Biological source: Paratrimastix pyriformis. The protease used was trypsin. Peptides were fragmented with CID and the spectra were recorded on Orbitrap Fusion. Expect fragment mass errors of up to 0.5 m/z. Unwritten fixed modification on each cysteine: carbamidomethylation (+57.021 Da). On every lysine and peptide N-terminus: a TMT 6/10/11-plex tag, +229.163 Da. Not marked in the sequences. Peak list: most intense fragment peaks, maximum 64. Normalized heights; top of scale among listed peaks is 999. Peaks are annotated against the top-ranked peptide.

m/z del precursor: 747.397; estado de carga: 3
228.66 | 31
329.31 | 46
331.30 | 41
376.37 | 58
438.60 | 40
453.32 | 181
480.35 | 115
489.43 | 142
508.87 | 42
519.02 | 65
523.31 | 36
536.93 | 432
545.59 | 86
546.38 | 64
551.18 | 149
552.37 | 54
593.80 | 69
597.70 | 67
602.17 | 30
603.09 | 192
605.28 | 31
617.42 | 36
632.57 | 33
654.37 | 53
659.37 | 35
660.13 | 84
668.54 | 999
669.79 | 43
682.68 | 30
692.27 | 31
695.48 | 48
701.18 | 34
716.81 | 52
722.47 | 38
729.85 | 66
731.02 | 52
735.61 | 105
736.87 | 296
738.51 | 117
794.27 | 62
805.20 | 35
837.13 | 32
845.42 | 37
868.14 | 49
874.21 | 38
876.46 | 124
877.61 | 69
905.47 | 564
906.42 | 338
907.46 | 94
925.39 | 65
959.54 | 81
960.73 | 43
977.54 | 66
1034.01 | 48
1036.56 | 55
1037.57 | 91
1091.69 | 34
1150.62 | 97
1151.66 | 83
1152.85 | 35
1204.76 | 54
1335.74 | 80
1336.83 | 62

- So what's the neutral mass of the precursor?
  Mass (neutral) 2239.169 Da, computed as (m/z − 1.00728) × 3.

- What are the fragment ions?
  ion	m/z
b10 2+	668.54
y8	905.47
y8 M+1	906.42
b9 2+	603.09
y8 2+	453.32
y5	551.18
b7 2+	489.43
b6	876.46
y10	1150.62
y10 M+1	1151.66
b7-H2O	959.54
b10	1335.74
b9-H2O 2+	593.80
b6 M+1	877.61
b7	977.54
b10 M+1	1336.83
y9	1036.56
y5 M+1	552.37
b9	1204.76
b11 2+	716.81
b7-H2O M+1	960.73
y3	331.30
b13 2+	845.42
b10-H2O 2+	659.37
y11 2+	632.57
b3	605.28
b4	692.27

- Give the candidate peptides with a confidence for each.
  1) FIDSLATLNMPAWGYGVR | high